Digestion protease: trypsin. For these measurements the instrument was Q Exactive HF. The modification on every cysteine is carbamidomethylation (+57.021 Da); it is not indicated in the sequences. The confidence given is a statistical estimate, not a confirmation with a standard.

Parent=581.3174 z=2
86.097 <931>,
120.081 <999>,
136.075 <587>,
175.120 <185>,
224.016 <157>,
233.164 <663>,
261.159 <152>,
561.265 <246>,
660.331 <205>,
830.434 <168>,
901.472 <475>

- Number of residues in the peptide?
  11 residues.

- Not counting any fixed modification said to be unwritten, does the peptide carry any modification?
  Nope.

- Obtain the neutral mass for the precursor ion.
  1160.620 Da = 2 × (m/z − 1.00728).

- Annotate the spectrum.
  m/z 175.120: y(1) +R
m/z 561.265: y(5)
m/z 660.331: y(6) +V
m/z 830.434: y(8) +GL
m/z 901.472: y(9) +A
m/z 261.159: b(2) +LF
m/z 233.164: a(2)
m/z 86.097: imm L/I
m/z 120.081: imm F

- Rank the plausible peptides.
  LFAGLVGEAER - high, 99%

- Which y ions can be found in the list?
  y1, y5, y6, y8 and y9.

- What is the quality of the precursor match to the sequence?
  Against the calculated m/z of 581.3168, the error is +1.1 ppm.

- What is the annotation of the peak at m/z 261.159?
  At m/z 261.159 the ion is b(2), which denotes the first 2 residues (LF), charge 1+.

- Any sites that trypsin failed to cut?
  No missed sites.